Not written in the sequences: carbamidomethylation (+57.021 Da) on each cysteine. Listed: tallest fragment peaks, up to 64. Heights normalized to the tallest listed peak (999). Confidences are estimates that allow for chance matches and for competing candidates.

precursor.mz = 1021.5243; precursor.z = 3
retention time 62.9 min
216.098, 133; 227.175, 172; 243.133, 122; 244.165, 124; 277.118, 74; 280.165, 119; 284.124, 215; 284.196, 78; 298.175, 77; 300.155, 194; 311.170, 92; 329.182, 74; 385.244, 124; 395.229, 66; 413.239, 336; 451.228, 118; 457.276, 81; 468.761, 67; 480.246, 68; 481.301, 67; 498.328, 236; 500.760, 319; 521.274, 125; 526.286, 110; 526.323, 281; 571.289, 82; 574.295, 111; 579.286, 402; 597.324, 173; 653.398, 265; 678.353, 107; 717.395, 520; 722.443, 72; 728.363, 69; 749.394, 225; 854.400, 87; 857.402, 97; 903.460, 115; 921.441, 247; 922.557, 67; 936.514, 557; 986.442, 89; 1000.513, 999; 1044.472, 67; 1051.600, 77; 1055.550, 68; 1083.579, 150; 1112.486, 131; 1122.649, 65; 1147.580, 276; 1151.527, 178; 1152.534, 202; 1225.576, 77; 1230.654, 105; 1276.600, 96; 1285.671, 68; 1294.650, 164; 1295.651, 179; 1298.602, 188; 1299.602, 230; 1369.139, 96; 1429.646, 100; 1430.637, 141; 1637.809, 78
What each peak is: {"y(4)": 521.274, "y(6)": 717.395, "y(8)": 903.460, "y(9)": 1000.513, "y(9)^2": 500.760, "y(10)": 1147.580, "y(10)^2": 574.295, "y(11)": 1294.650, "b(2)": 227.175, "b(4)": 413.239, "b(5)": 526.323, "b(7)": 722.443, "b(9)": 922.557, "b(10)": 1051.600, "b(11)": 1122.649, "y(4)-CH4SO": 457.276, "y(6)-CH4SO": 653.398, "y(9)-CH4SO": 936.514, "y(9)-CH4SO^2": 468.761, "y(10)-CH4SO": 1083.579, "y(11)-CH4SO": 1230.654, "b(4)-H2O": 395.229, "b(16)-H2O": 1637.809, "a(4)": 385.244, "a(5)": 498.328, "internal PVT-H2O": 280.165, "internal PGE": 284.124, "internal PVT": 298.175, "internal LEG": 300.155, "internal PGEPV": 480.246, "internal PVTVE": 526.286, "internal PVM(ox)NI": 571.289, "internal PVTVEA": 597.324, "y(11)+i": 1295.651}
Ranked matches:
1) LLEGLPVTVEAMEEGSLFFPGEPVM(ox)NIK 90%
Calculated mass: 3061.5392 Da; Share of listed intensity explained: 63%; Cleavages seen: 13 of 27; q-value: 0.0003; From protein: nicotinate phosphoribosyltransferase (pncB, B5Y9D9); Taxon: Coprothermobacter proteolyticus; Measured neutral mass: 3061.551 Da; Order not fixed by the main ion series: E3-G4, P6-V7, T8-V9, M12-L17, G21-E22, P23-V24, M25-K28

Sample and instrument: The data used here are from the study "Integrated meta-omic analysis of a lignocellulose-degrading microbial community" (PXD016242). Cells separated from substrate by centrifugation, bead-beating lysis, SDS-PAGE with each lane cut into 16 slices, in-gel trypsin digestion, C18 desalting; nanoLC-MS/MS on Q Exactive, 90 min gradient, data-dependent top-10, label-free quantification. Recorded for this sample: organism: SEM1b microbial consortium (Ruminiclostridium thermocellum, Coprothermobacter proteolyticus, Methanothermobacter thermautotrophicus and others); material: cells from culture; medium: spruce cellulose medium; time: 18 h. The digestion used trypsin. Mass spectrometer: Q Exactive. Fragmentation method: HCD.